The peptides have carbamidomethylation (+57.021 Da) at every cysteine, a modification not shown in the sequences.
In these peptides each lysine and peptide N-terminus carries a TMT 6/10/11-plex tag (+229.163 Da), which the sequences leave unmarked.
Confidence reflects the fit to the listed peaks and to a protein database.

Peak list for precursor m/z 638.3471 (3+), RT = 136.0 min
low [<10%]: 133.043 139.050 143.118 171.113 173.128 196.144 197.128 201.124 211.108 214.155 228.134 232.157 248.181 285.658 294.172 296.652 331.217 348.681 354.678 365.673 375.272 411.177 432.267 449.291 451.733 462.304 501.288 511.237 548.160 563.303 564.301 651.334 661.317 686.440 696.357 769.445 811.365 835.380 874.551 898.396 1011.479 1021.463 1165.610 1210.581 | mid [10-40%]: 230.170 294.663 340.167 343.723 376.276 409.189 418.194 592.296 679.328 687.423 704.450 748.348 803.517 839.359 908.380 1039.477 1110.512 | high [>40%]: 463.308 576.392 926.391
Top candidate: TTCSCSLAVQLSK
How sure: 99%
PTMs: only the fixed ones
Matched intensity: 77%
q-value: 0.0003
Source protein: ATPase GET3 (GET3, O43681)
Protein positions: 51-63
Species: Homo sapiens
Measured neutral mass: 1912.019 Da
Stretches of unproven order: none
Ions assigned: y2 at 463.31, y3 at 576.39, b6 at 926.39, b6-H2O at 908.38, y1 at 376.28, y4 at 704.45, b8 at 1110.51, intact tag at 230.17, b3 at 592.30, b4 at 679.33, b7 at 1039.48, b5 at 839.36, y4-NH3 at 687.42, y5 at 803.52, y4-H2O(2+) at 343.72, a6 at 898.40, a7 at 1011.48, b2 at 432.27, a5 at 811.37, y4-H2O at 686.44, y6 at 874.55, b1 at 331.22, int VQ at 228.13, b4-H2O at 661.32, int AV-CO at 143.12, immonium C(cam) at 133.04, int AV at 171.11, y2(2+) at 232.16, int SL at 201.12, b7-H2O at 1021.46, int SL-CO at 173.13, a3 at 564.30, a4 at 651.33

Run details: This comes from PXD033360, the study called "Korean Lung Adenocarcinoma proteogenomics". Sample from Homo sapiens. Proteins were proteolysed with trypsin. Fragmentation by HCD; spectra measured on Q Exactive.